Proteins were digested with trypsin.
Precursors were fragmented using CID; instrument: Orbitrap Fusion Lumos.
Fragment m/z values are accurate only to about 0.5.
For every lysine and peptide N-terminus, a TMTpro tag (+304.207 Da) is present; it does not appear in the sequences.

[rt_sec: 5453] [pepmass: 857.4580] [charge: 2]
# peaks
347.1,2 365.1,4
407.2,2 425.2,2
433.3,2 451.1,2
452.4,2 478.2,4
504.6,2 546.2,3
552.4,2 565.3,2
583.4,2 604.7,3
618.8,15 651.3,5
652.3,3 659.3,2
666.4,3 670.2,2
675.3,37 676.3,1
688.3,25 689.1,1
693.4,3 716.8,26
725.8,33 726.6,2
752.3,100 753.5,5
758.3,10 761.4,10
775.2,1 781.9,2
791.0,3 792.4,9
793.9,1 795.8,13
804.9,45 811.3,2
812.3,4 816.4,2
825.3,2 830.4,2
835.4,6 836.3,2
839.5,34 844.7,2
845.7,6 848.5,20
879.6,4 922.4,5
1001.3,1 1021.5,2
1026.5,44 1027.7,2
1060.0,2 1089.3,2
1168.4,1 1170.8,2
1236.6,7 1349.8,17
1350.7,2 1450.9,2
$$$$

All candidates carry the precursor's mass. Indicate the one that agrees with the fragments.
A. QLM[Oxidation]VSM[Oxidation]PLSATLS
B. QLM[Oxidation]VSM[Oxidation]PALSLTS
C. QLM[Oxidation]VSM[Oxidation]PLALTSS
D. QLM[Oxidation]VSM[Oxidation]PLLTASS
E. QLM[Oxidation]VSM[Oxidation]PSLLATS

D.

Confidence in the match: confident
Peak labels: 1026.5 [b6] | 675.3 [b3-H2O] | 688.3 [y7] | 848.5 [precursor-H2O++] | 1349.8 [b9] | 792.4 [b4] | 1236.6 [b8] | 835.4 [y8] | 922.4 [y9] | 879.6 [b5] | 365.1 [y4] | 478.2 [y5] | 693.4 [b3] | 546.2 [b2] | 1350.7 [b9 isotope] | 1027.7 [b6 isotope] | 433.3 [b1] | 836.3 [y8 isotope] | 689.1 [y7 isotope]